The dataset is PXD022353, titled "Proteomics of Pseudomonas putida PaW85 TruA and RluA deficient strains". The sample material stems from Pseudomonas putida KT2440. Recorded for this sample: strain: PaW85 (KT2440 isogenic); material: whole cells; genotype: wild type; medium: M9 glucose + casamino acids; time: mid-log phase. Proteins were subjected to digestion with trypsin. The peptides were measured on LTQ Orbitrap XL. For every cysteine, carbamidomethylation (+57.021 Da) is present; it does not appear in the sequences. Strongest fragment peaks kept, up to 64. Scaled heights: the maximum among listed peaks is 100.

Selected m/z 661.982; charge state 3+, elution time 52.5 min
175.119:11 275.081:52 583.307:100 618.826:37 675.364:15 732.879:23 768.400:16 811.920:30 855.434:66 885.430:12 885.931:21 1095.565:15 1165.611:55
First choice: NCSSADLAPADKNQLSHR
ID confidence: 90%
Molecular formula: C79H130N28O30S; Theoretical neutral mass: 1982.9228 Da; Matched intensity: 89%; Cleavages seen: 8 of 17; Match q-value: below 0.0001; Organism: Pseudomonas putida; Order taken from the database: N1-C2, P9-H17
Assigned peaks: 175.119 y(1), 275.081 b(2), 583.307 y(10)^2+, 618.826 y(11)^2+, 675.364 y(12)^2+, 732.879 y(13)^2+, 768.400 y(14)^2+, 811.920 y(15)^2+, 855.434 y(16)^2+, 1165.611 y(10)